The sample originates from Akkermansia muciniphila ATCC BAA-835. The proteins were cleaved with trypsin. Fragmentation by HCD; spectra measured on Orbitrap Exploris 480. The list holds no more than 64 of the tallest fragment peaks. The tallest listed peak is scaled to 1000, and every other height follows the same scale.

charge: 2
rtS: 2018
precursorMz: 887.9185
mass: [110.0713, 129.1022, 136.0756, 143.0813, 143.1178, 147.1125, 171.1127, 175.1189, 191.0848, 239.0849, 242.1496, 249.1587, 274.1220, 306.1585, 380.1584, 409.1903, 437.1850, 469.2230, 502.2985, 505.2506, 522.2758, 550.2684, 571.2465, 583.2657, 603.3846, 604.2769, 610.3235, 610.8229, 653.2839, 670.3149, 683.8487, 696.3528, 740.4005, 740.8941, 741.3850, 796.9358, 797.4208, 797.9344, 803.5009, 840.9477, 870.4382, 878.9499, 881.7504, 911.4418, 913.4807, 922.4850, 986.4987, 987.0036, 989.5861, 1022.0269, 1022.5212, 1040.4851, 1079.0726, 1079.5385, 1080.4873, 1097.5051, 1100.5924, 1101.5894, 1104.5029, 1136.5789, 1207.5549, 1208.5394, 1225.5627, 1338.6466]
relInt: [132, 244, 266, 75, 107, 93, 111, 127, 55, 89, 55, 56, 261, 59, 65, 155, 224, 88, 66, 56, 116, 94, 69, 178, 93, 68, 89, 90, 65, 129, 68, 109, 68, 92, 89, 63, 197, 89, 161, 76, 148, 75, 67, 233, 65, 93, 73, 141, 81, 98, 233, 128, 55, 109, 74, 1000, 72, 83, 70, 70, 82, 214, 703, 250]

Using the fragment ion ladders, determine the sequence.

The neutral mass is 1773.822 Da for the 2+ precursor at m/z 887.9185.

y ladder, read from the C-terminal end, beginning with water plus a proton (19.018):
y1 175.1189: +156.1011 = R
y2 306.1585: +131.0396 = M
y3 469.2230: +163.0645 = Y
y4 583.2657: +114.0427 = N
y5 696.3528: +113.0871 = L/I
y7 911.4418: +215.0890 = a mass that would fit N + T, or Q + S
y8 1040.4851: +129.0433 = E
y9 1097.5051: +57.0200 = G
y10 1225.5627: +128.0576 = Q
y11 1338.6466: +113.0839 = L/I
What is left from the last y ion to MH+: 436.18 = unidentified residues

b series read N-terminus first; origin at a proton (1.007):
b2 171.1127: +170.1054 = a mass that would fit A + V, or G + L/I
b3 274.1220: +103.0093 = C
b4 437.1850: +163.0630 = Y
b5 550.2684: +113.0834 = L/I

Sequence with mass gaps: [170.1054]CYLQGE[215.0890]LNYMR. Mass does not tell L from I, so L stands for either.

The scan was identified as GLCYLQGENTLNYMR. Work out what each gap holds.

- GL: calculated 170.106, observed 170.1054
- NT: calculated 215.091, observed 215.0890
Calculated mass 1773.818 Da; observed 1773.822 Da.

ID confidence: almost certain, 99%
Fragment annotation:
m/z 175.1189: y1
m/z 306.1585: y2
m/z 469.2230: y3
m/z 583.2657: y4
m/z 696.3528: y5
m/z 911.4418: y7
m/z 1040.4851: y8
m/z 1097.5051: y9
m/z 1225.5627: y10
m/z 1338.6466: y11
m/z 171.1127: b2
m/z 274.1220: b3
m/z 437.1850: b4
m/z 550.2684: b5
m/z 1080.4873: y9-NH3
m/z 1207.5549: y10-H2O
m/z 1208.5394: y10-NH3
m/z 604.2769: y10-H2O 2+
m/z 143.1178: a2
m/z 409.1903: a4
m/z 522.2758: a5
m/z 242.1496: internal LQ
m/z 136.0756: Y immonium